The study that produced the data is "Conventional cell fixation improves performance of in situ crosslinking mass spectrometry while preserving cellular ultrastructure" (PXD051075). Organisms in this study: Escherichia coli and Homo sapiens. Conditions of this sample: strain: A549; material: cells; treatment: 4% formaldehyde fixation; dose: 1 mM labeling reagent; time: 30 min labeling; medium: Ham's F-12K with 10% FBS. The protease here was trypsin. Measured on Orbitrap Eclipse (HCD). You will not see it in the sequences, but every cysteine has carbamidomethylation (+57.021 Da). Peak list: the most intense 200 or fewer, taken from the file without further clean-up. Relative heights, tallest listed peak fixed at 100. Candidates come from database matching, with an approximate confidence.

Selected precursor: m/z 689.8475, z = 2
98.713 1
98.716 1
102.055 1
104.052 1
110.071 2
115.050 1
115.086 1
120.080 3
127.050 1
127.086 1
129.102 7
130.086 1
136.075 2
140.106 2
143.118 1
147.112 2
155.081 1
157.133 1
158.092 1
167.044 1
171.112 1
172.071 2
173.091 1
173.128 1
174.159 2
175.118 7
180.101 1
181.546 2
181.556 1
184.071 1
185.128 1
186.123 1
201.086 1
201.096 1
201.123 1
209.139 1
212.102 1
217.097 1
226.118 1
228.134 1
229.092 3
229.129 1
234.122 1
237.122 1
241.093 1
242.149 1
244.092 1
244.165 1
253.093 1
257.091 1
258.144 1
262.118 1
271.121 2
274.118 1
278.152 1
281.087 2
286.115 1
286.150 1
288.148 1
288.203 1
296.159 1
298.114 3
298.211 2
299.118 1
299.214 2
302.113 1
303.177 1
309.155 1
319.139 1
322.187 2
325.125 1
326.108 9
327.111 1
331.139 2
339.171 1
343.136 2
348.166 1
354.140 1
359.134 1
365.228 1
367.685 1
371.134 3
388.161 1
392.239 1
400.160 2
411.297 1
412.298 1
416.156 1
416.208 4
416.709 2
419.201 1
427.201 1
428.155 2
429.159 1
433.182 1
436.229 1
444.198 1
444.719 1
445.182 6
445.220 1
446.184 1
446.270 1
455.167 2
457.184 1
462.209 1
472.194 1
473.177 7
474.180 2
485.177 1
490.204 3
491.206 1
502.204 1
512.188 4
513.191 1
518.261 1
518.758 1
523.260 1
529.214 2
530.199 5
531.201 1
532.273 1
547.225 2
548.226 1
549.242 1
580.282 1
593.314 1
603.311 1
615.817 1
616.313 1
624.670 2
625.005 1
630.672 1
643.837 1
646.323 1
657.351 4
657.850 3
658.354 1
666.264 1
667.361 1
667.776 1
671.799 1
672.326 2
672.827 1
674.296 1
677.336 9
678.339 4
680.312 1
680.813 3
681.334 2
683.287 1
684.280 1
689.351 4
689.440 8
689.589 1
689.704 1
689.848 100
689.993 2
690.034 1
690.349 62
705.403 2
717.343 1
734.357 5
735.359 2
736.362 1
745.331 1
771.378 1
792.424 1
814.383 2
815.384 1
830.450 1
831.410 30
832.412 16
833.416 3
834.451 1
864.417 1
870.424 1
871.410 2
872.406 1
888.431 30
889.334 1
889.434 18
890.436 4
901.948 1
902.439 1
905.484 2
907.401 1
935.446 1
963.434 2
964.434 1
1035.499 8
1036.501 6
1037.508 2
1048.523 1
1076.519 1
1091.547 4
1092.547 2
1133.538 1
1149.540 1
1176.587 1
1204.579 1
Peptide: MRGEAEAFAIGAR (0.90)
Mods: none | Monoisotopic mass: 1377.6823 Da | Protein's organism: Homo sapiens | Measured neutral mass: 1377.680 Da
Fragment ions: y1 175.118, y3 303.177, y7 705.403, y8 834.451, y9 905.484, y11 1091.547, b2 288.148, b6 674.296, b7 745.331, b9 963.434, b10 1076.519, b11 1133.538, b12 1204.579, y1-NH3 158.092, y2-NH3 229.129, y3-NH3 286.150, y12-NH3 2+ 615.817, b2-NH3 271.121, b4-NH3 457.184, a10 1048.523, a12 1176.587, precursor-NH3 2+ 681.334, precursor 2+ 689.848, imm. E 102.055, imm. M 104.052, imm. F 120.080, y12-NH3 2+ 13C 616.313, precursor 2+ 13C 690.349, b9 13C 964.434, y11 13C 1092.547
Looks chimeric with: GGGGNFGPGPGSNFR (2+), giving b2 115.050, b3 172.071, b4 229.092, y2 322.187, b5 343.136, y3 436.229, b6 490.204, y4 523.260, b7 547.225, y5 580.282, y6 677.336, y7 734.357, y8 831.410, y9 888.431, y10 1035.499, y11 1149.540